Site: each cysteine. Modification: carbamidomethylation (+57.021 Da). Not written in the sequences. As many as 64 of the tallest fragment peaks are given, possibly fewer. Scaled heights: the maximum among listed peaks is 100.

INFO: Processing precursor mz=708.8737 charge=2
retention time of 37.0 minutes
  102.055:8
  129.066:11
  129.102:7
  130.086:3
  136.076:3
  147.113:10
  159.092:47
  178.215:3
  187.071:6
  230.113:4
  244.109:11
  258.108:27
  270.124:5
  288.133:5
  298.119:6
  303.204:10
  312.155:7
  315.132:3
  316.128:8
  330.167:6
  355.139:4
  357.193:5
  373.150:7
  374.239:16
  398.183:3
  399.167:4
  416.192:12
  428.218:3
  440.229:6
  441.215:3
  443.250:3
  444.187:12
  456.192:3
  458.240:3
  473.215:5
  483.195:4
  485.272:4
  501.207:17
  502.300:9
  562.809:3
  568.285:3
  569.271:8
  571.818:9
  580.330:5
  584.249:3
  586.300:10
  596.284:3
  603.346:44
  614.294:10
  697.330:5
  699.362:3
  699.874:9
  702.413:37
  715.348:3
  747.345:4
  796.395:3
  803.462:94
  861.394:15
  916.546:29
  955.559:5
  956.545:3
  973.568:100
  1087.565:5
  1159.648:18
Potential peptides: {"AGEWGLTVTQAGVK": "good"}
Molecular formula: C63H101N17O20
Explained intensity: 87%
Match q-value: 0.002
Measured neutral mass: 1415.733 Da
Stretches of unproven order: A1-G2, G12-V13
Peak assignments:
147.113,y1
303.204,y3
374.239,y4
502.300,y5
603.346,y6
702.413,y7
803.462,y8
916.546,y9
973.568,y10
1159.648,y11
580.330,y11++
129.066,b2
258.108,b3
444.187,b4
501.207,b5
614.294,b6
715.348,b7
129.102,y1-H2O
130.086,y1-NH3
485.272,y5-NH3
955.559,y10-H2O
956.545,y10-NH3
571.818,y11-NH3++
483.195,b5-H2O
596.284,b6-H2O
697.330,b7-H2O
796.395,b8-H2O
230.113,a3
416.192,a4
473.215,a5
586.300,a6
699.874,p-H2O++
187.071,GE internal
244.109,WG internal
288.133,EW-CO internal
298.119,EW-H2O internal
316.128,EW internal
355.139,GEW-H2O internal
357.193,WGL internal
373.150,GEW internal
458.240,WGLT internal
102.055,immonium E
159.092,immonium W

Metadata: Sample conditions: run type: standard; material: synthetic tryptic peptide pool. Acquired on Orbitrap Fusion ETD with HCD. Material: synthetic peptides.